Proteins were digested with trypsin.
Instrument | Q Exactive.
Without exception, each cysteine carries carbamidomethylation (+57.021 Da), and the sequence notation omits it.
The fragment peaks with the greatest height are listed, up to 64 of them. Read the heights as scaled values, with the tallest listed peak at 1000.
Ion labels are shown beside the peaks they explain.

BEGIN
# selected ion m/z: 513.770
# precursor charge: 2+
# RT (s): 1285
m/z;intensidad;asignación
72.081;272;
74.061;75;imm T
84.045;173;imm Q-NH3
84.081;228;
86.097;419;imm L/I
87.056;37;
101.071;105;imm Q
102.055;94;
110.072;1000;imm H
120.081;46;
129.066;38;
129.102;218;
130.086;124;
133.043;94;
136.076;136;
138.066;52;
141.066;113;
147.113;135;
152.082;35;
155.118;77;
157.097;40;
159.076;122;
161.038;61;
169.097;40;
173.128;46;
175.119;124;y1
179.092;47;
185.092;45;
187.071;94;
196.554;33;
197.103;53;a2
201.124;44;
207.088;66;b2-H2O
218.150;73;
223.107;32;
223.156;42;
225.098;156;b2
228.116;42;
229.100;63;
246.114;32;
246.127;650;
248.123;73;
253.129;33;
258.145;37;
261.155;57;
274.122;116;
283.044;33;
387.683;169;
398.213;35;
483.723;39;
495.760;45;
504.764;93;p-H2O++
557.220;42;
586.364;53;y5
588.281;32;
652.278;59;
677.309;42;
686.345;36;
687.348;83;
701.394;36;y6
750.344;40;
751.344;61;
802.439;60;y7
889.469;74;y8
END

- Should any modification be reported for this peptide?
  Modifications to report: none.

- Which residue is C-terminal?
  R, arginine.

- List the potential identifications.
  HSTDLIGQR 0.98

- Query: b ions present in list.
  b2.

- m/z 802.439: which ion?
  The peak at m/z 802.439 is the ion y7, which here means the last 7 residues (TDLIGQR), charge 1+.

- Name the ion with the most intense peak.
  The ion observed at m/z 110.072 is imm H. It represents the immonium ion of histidine.